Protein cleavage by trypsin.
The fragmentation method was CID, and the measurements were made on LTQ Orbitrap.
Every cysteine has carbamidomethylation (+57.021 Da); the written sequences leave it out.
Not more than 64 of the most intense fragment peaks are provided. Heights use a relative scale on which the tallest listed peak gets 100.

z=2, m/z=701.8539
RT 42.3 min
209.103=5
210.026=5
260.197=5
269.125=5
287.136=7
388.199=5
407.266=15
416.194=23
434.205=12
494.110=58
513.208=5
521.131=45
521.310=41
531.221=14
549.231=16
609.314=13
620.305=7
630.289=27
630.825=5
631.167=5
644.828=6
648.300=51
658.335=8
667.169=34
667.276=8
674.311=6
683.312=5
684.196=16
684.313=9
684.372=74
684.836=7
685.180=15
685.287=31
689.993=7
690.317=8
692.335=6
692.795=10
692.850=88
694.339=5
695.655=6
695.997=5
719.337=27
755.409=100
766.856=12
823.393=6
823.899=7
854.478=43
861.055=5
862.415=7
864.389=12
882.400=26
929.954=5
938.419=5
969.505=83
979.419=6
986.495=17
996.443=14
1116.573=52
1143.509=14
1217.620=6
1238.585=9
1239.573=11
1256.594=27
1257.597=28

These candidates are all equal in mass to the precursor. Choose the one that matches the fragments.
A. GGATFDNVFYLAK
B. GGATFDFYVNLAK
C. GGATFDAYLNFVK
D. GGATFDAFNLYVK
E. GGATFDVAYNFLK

E, peptide GGATFDVAYNFLK. b and y ions with a match: 10 for A, 10 for B, 10 for C, 10 for D and 20 for E.

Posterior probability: 0.99
Identified fragments:
755.409 y6
692.850 prec-H2O++
969.505 y8
684.372 y5
1116.573 y9
648.300 b7
854.478 y7
521.310 y4
1257.597 b12 isotope
630.289 b7-H2O
1256.594 b12
719.337 b8
882.400 b9
416.194 b5-H2O
549.231 b6
407.266 y3
531.221 b6-H2O
1143.509 b11
996.443 b10
609.314 y10++
864.389 b9-H2O
434.205 b5
1239.573 b12-NH3
1238.585 b12-H2O
287.136 b4
620.305 a7
1217.620 y10
979.419 b10-NH3
644.828 y11++
260.197 y2
269.125 b4-H2O